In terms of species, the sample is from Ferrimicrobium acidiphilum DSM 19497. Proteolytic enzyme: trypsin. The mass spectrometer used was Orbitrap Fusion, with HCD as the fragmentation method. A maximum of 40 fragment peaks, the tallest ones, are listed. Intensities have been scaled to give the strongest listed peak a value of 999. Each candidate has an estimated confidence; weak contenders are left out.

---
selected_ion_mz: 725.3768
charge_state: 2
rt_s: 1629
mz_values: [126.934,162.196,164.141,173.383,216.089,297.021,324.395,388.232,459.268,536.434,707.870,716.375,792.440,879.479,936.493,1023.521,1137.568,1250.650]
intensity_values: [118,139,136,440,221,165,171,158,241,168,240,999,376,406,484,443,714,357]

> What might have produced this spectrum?
QALNSGSSFVAAAAR
Reliability: 0.99

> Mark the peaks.
y4+ at 388.232, y5+ at 459.268, y8+ at 792.440, y9+ at 879.479, y10+ at 936.493, y11+ at 1023.521, y12+ at 1137.568, y13+ at 1250.650, precursor-H2O++ at 716.375

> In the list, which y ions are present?
y4, y5, y8, y9, y10, y11, y12 and y13.

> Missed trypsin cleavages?
There are none.

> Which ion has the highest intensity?
For m/z 716.375, the assignment is precursor-H2O++: the whole peptide after loss of water.

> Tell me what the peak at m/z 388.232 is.
The ion y4+ accounts for m/z 388.232: the last 4 residues (AAAR), charge 1+.